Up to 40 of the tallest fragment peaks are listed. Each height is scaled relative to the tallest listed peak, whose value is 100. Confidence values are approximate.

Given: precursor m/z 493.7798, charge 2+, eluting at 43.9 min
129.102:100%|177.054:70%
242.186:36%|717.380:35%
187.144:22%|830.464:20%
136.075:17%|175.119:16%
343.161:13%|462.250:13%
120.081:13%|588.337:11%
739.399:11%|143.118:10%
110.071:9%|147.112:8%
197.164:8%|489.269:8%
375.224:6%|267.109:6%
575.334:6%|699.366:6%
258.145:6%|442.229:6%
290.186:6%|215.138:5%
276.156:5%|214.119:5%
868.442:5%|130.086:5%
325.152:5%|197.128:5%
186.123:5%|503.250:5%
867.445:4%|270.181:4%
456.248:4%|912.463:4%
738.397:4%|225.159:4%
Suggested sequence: (cam)-VLEVNVEK
Estimated confidence: 0.80
Identified fragments: a1 = 129.102 | y1-NH3 = 130.086 | y1 = 147.112 | int(VN-CO) = 186.123 | int(VN) = 214.119 | a2 = 242.186 | y2-H2O = 258.145 | b2 = 270.181 | y2 = 276.156 | int(EVN-H2O) = 325.152 | int(EVN) = 343.161 | y3 = 375.224 | int(EVNV) = 442.229 | int(LEVN) = 456.248 | y4 = 489.269 | y5 = 588.337 | y6-H2O = 699.366 | y6 = 717.380 | y7 = 830.464

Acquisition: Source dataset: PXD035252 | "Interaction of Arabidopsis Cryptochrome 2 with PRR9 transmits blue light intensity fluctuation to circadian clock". Derived from Arabidopsis thaliana. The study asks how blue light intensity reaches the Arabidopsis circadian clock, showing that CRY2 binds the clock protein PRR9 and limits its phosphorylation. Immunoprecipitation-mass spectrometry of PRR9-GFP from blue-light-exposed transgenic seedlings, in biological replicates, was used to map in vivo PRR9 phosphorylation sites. Sample conditions: genotype: PRR9:PRR9-GFP transgenic; material: seedlings; treatment: blue light 40 µmol m-2 s-1; time: 5 h blue light from ZT0 (ZT5); medium: MS medium with 3% sucrose; extract: GFP-Trap immunoprecipitation of PRR9-GFP, on-bead trypsin digest. Protein cleavage by trypsin. Peptides were fragmented with HCD and the spectra were recorded on Orbitrap Fusion Lumos.